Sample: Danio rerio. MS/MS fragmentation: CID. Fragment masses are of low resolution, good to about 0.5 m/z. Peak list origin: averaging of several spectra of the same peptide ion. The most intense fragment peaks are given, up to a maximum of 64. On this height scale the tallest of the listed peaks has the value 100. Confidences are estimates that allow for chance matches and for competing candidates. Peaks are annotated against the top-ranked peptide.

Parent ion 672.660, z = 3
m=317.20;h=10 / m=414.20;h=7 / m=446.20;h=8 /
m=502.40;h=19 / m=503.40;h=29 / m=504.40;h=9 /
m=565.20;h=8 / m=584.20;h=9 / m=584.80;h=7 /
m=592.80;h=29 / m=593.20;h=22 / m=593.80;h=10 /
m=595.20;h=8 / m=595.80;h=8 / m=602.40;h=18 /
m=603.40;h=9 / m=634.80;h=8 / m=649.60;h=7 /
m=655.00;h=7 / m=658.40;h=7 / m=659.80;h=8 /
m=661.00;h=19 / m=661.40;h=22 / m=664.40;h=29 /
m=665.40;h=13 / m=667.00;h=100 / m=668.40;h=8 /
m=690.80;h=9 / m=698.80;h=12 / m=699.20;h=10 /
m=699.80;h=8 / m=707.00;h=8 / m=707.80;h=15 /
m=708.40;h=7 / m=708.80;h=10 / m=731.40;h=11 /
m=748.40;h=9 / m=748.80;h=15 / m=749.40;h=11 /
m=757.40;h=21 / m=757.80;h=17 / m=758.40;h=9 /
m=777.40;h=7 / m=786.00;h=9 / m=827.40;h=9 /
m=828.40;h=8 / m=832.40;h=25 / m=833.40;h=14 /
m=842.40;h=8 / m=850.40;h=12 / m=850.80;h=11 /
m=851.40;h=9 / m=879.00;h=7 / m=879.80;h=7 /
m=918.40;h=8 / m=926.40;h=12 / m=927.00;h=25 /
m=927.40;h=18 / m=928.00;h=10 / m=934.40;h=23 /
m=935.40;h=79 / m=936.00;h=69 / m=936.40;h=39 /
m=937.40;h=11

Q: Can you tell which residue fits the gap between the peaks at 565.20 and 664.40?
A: Observed 99.20, residue mass 99.07, matched to valine (V).

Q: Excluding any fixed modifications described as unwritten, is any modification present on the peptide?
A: Modifications to report: none.

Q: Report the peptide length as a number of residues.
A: A total of 19 residues.

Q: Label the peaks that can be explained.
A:
317.20 → y3
446.20 → y4
503.40 → y5
602.40 → y6
731.40 → y7
832.40 → y8
565.20 → b6
664.40 → b7
827.40 → b8
414.20 → b8^2
592.80 → b11^2
707.80 → b13^2
757.40 → b14^2
786.00 → b15^2
850.40 → b16^2
879.00 → b17^2
935.40 → b18^2
667.00 → precursor-H2O^3
504.40 → y5 isotope
603.40 → y6 isotope
665.40 → b7 isotope
833.40 → y8 isotope

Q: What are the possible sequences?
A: HIDGAAVYNNETEVGEGIK
Match probability: 0.99
Other possibilities: none